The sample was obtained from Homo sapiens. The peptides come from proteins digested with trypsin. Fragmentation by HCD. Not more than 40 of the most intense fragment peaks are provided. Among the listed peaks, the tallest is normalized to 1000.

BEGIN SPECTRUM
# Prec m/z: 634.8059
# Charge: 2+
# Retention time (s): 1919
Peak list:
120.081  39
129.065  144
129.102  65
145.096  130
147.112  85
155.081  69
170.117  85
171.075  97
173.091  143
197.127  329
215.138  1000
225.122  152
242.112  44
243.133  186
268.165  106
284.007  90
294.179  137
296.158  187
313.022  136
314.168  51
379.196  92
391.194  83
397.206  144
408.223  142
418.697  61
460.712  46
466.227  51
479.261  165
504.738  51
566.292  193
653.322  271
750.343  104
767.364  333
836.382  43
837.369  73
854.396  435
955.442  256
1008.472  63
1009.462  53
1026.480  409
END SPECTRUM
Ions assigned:
m/z 147.112: y1 +K
m/z 294.179: y2 +F
m/z 408.223: y3 +N
m/z 479.261: y4 +A
m/z 566.292: y5 +S
m/z 653.322: y6 +S
m/z 767.364: y7 +N
m/z 854.396: y8 +S
m/z 955.442: y9 +T
m/z 1026.480: y10 +A
m/z 243.133: b2 +EI
m/z 314.168: b3 +A
m/z 129.102: y1-H2O
m/z 391.194: y3-NH3
m/z 750.343: y7-NH3
m/z 836.382: y8-H2O
m/z 837.369: y8-NH3
m/z 418.697: y8-H2O 2+
m/z 1008.472: y10-H2O
m/z 1009.462: y10-NH3
m/z 504.738: y10-H2O 2+
m/z 225.122: b2-H2O
m/z 296.158: b3-H2O
m/z 397.206: b4-H2O
m/z 215.138: a2
m/z 145.096: int AT-CO
m/z 155.081: int AT-H2O
m/z 173.091: int AT
m/z 120.081: immonium F
Putative IDs: {"EIATSNSSANFK": "99%"}
Mass error: -5.7 ppm
Bond coverage: 10 of 11
Taxon: Homo sapiens
Precursor neutral mass: 1267.597 Da